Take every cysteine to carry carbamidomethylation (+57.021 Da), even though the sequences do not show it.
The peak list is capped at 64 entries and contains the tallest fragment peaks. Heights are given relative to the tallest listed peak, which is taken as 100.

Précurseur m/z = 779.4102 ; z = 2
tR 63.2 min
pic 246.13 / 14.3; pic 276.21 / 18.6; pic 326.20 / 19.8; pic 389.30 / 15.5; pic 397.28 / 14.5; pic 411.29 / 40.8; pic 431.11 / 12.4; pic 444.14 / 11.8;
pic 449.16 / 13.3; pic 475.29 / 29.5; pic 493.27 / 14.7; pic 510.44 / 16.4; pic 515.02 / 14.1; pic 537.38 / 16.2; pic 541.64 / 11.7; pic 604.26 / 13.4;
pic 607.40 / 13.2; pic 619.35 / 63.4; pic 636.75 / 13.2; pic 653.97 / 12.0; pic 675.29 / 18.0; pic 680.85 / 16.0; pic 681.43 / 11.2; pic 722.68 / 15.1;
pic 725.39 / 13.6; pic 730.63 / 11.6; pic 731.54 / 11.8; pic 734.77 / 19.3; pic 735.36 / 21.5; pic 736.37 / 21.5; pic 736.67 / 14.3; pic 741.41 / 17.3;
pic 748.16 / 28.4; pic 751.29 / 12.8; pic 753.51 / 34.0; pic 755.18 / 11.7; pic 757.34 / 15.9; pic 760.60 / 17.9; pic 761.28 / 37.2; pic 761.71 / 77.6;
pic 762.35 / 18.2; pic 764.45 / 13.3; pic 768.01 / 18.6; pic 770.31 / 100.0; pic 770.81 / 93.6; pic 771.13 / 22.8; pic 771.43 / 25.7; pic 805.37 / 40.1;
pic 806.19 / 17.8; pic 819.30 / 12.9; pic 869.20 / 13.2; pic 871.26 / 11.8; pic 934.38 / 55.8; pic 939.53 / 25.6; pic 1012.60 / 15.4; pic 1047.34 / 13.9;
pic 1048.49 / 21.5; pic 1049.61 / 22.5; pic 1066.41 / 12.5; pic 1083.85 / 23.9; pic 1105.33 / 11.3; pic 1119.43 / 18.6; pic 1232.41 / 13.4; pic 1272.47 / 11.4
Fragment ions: y2 +AR at 246.13 | y4 +TQ at 475.29 | y6 +GS at 619.35 | y8 +GE at 805.37 | y9 +E at 934.38 | y10 +N at 1048.49 | y11 +A at 1119.43 | b3 +VLL at 326.20 | b5 +LA at 510.44 | b7 +NE at 753.51 | b9 +GE at 939.53 | b6-NH3 at 607.40 | b7-H2O at 735.36 | b7-NH3 at 736.37 | a4 at 411.29 | precursor-H2O^2+ at 770.31 | y8 M+1 at 806.19
Proposed sequence: VLLLANEGEGSTQAR
Est. probability: 99%
Modifications: none; Calculated monoisotopic mass: 1556.8158 Da; Mass error: -6.4 ppm; Intensity explained: 38%; Bond coverage: 8 of 14; Protein: HECT-type E3 ubiquitin transferase (AB1Y20_023120, A0AB34JFU0); Location: 798-812

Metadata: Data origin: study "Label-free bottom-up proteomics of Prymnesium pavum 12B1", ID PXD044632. The material is from Prymnesium parvum. The sample: strain: 12B1; material: lyophilized cell pellet; extract: tryptic peptides (urea/SDS lysate). The peptides come from proteins digested with trypsin. The measurements used Orbitrap Fusion as the mass spectrometer and CID for fragmentation. Fragment masses are of low resolution, good to about 0.5 m/z.